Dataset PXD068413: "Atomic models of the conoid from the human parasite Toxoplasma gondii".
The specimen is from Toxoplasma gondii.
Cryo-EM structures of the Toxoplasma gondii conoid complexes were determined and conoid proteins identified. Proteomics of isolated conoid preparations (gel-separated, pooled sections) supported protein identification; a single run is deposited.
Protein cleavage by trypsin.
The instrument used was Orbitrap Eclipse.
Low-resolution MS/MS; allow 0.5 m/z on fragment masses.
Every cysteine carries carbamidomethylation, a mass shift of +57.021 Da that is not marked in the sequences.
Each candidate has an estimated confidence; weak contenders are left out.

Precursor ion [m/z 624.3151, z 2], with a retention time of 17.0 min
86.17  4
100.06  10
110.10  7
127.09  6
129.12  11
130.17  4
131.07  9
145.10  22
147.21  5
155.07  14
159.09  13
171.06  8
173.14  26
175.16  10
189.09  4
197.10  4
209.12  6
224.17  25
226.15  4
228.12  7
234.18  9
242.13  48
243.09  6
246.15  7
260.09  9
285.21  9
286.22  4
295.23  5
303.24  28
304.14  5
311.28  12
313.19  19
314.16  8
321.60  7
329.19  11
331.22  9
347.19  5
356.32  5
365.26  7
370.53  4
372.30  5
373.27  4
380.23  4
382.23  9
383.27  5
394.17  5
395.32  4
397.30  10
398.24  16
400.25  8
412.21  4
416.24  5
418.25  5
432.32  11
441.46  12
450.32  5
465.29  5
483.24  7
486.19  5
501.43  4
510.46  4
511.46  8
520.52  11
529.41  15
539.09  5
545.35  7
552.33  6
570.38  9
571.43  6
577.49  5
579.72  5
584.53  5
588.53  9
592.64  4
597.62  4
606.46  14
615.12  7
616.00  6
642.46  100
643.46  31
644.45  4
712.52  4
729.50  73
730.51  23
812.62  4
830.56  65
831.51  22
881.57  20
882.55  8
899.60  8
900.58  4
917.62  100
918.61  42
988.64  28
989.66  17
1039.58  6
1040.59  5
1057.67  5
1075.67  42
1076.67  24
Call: ATSASTSPLEQR
Probability: 0.99
Mods: none | Molecular formula: C50H86N16O21 | Calculated monoisotopic mass: 1246.6153 Da | Mass error: +0.2 ppm | Explained intensity: 64% | Bond coverage: 10 of 11 | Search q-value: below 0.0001 | Residues the ladder does not order: A1-T2
Peak annotations: 86.17 (Imm-L/I); 145.10 (a2); 173.14 (b2); 175.16 (y1); 242.13 (b3-H2O); 260.09 (b3); 285.21 (y2-H2O); 303.24 (y2); 313.19 (b4-H2O); 331.22 (b4); 400.25 (b5-H2O); 418.25 (b5); 432.32 (y3); 501.43 (b6-H2O); 529.41 (y10-H2O^2); 545.35 (y4); 606.46 (b7); 642.46 (y5); 643.46 (y5+i); 712.52 (y6-NH3); 729.50 (y6); 730.51 (y6+i); 812.62 (y7-H2O); 830.56 (y7); 831.51 (y7+i); 899.60 (y8-H2O); 917.62 (y8); 918.61 (y8+i); 988.64 (y9); 989.66 (y9+i); 1057.67 (y10-H2O); 1075.67 (y10); 1076.67 (y10+i)